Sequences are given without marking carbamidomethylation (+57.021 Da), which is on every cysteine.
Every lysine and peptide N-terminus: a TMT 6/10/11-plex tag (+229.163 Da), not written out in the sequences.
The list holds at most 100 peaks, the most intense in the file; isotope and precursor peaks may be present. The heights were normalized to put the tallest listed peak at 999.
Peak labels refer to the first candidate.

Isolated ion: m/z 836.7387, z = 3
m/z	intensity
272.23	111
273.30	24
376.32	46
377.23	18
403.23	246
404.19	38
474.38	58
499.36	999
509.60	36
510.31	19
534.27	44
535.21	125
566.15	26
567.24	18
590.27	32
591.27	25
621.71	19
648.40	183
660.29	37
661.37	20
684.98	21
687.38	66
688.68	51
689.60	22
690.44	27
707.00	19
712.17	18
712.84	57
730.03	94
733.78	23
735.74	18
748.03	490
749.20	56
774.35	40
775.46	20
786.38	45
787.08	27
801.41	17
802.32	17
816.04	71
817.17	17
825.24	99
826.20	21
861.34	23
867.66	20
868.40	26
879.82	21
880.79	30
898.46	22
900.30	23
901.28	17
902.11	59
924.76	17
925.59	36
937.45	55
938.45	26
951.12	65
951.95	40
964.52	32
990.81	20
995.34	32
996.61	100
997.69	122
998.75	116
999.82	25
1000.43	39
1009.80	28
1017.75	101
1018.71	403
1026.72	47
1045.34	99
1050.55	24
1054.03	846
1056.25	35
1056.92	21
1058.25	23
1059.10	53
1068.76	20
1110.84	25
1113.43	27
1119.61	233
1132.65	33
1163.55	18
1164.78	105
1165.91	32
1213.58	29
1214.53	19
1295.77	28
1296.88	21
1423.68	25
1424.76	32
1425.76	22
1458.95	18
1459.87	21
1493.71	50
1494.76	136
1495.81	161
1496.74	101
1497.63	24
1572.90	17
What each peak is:
y2 +PR	272.23
y3 +M	403.23
y4 +A	474.38
y5 +W	660.29
y7 +YN	937.45
y8 +L	1050.55
y9 +Y	1213.58
b9	1132.65
b10 +Y	1295.77
b10++	648.40
b11++ +Y	730.03
y3 isotope	404.19
y5 isotope	661.37
y7 isotope	938.45
y9 isotope	1214.53
b10 isotope	1296.88
Candidate: FGQGDGNLNYYLYNWAMPR - high, 90%
PTMs: only the fixed ones
Chemical formula: C113[13C]4H163N28[15N]O31S
Calculated monoisotopic mass: 2507.1895 Da
Mass error: +1.9 ppm
Backbone bonds with an ion: 8 of 18
Taxon: Paratrimastix pyriformis
Neutral mass: 2507.194 Da
Order not fixed by the main ion series: F1-N9, Y13-N14, P18-R19

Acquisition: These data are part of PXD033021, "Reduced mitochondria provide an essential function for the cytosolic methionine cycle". In terms of species, the sample is from Paratrimastix pyriformis. Experimental condition: material: cells; tmt channels: differential centrifugation subcellular fractions (LOPIT). Digestion of the proteins employed trypsin. Instrument used: Orbitrap Fusion. Fragmentation used: CID. Fragment masses are of low resolution, good to about 0.5 m/z.